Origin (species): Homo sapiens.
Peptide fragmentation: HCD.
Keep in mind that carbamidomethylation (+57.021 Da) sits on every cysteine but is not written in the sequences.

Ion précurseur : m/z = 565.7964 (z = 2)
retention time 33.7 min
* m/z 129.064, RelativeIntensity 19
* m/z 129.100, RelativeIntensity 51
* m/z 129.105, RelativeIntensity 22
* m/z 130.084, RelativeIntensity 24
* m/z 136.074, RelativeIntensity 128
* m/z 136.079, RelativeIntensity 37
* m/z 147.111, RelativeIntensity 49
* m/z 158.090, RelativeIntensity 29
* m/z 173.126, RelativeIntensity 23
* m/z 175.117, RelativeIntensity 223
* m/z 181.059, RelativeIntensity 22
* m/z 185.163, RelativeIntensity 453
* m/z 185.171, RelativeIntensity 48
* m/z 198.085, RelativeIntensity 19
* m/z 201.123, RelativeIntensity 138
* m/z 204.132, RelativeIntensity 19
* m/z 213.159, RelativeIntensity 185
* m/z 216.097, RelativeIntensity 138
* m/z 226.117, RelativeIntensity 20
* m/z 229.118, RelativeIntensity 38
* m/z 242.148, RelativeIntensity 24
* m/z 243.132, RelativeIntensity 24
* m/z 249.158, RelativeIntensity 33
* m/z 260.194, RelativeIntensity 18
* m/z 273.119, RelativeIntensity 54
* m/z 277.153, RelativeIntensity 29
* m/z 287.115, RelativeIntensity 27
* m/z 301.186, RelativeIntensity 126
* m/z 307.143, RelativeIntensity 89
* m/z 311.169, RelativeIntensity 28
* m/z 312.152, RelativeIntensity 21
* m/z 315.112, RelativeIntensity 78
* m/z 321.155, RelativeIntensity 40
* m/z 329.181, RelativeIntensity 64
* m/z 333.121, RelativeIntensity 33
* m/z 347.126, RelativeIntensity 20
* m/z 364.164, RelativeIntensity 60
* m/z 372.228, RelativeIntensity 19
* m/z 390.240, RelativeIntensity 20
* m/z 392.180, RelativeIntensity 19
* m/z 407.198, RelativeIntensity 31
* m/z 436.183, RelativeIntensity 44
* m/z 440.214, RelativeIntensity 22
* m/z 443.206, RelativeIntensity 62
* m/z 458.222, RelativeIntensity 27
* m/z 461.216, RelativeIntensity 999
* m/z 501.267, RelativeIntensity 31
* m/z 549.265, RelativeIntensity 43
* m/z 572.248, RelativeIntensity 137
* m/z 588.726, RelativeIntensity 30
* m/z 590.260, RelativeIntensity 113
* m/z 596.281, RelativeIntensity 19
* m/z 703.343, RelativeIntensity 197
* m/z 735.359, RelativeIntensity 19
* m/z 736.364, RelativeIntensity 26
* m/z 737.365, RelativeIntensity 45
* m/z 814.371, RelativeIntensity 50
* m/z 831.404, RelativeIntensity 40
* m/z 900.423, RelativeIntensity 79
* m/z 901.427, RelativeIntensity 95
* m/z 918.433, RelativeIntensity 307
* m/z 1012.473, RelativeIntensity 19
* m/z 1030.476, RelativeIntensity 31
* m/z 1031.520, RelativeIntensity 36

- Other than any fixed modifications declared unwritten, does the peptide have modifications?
  None.

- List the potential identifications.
  VLSQLEPGCK, 0.99

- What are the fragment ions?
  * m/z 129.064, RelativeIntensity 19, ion ?
* m/z 129.100, RelativeIntensity 51, ion y1-H2O+
* m/z 129.105, RelativeIntensity 22, ion ?
* m/z 130.084, RelativeIntensity 24, ion y1-NH3+
* m/z 136.074, RelativeIntensity 128, ion ?
* m/z 136.079, RelativeIntensity 37, ion ?
* m/z 147.111, RelativeIntensity 49, ion y1+
* m/z 158.090, RelativeIntensity 29, ion ?
* m/z 173.126, RelativeIntensity 23, ion int. LS-CO
* m/z 175.117, RelativeIntensity 223, ion ?
* m/z 181.059, RelativeIntensity 22, ion ?
* m/z 185.163, RelativeIntensity 453, ion a2+
* m/z 185.171, RelativeIntensity 48, ion ?
* m/z 198.085, RelativeIntensity 19, ion int. SQ-H2O
* m/z 201.123, RelativeIntensity 138, ion int. LS
* m/z 204.132, RelativeIntensity 19, ion ?
* m/z 213.159, RelativeIntensity 185, ion b2+
* m/z 216.097, RelativeIntensity 138, ion int. SQ
* m/z 226.117, RelativeIntensity 20, ion ?
* m/z 229.118, RelativeIntensity 38, ion ?
* m/z 242.148, RelativeIntensity 24, ion int. QL
* m/z 243.132, RelativeIntensity 24, ion int. LE
* m/z 249.158, RelativeIntensity 33, ion ?
* m/z 260.194, RelativeIntensity 18, ion ?
* m/z 273.119, RelativeIntensity 54, ion ?
* m/z 277.153, RelativeIntensity 29, ion ?
* m/z 287.115, RelativeIntensity 27, ion ?
* m/z 301.186, RelativeIntensity 126, ion ?
* m/z 307.143, RelativeIntensity 89, ion y2+
* m/z 311.169, RelativeIntensity 28, ion int. LSQ-H2O
* m/z 312.152, RelativeIntensity 21, ion ?
* m/z 315.112, RelativeIntensity 78, ion int. PGC
* m/z 321.155, RelativeIntensity 40, ion ?
* m/z 329.181, RelativeIntensity 64, ion int. LSQ
* m/z 333.121, RelativeIntensity 33, ion ?
* m/z 347.126, RelativeIntensity 20, ion ?
* m/z 364.164, RelativeIntensity 60, ion y3+
* m/z 372.228, RelativeIntensity 19, ion ?
* m/z 390.240, RelativeIntensity 20, ion ?
* m/z 392.180, RelativeIntensity 19, ion ?
* m/z 407.198, RelativeIntensity 31, ion y7-H2O++
* m/z 436.183, RelativeIntensity 44, ion ?
* m/z 440.214, RelativeIntensity 22, ion ?
* m/z 443.206, RelativeIntensity 62, ion y4-H2O+
* m/z 458.222, RelativeIntensity 27, ion int. SQLE
* m/z 461.216, RelativeIntensity 999, ion y4+
* m/z 501.267, RelativeIntensity 31, ion ?
* m/z 549.265, RelativeIntensity 43, ion ?
* m/z 572.248, RelativeIntensity 137, ion y5-H2O+
* m/z 588.726, RelativeIntensity 30, ion ?
* m/z 590.260, RelativeIntensity 113, ion y5+
* m/z 596.281, RelativeIntensity 19, ion ?
* m/z 703.343, RelativeIntensity 197, ion y6+
* m/z 735.359, RelativeIntensity 19, ion ?
* m/z 736.364, RelativeIntensity 26, ion ?
* m/z 737.365, RelativeIntensity 45, ion ?
* m/z 814.371, RelativeIntensity 50, ion y7-NH3+
* m/z 831.404, RelativeIntensity 40, ion y7+
* m/z 900.423, RelativeIntensity 79, ion y8-H2O+
* m/z 901.427, RelativeIntensity 95, ion ?
* m/z 918.433, RelativeIntensity 307, ion y8+
* m/z 1012.473, RelativeIntensity 19, ion ?
* m/z 1030.476, RelativeIntensity 31, ion ?
* m/z 1031.520, RelativeIntensity 36, ion y9+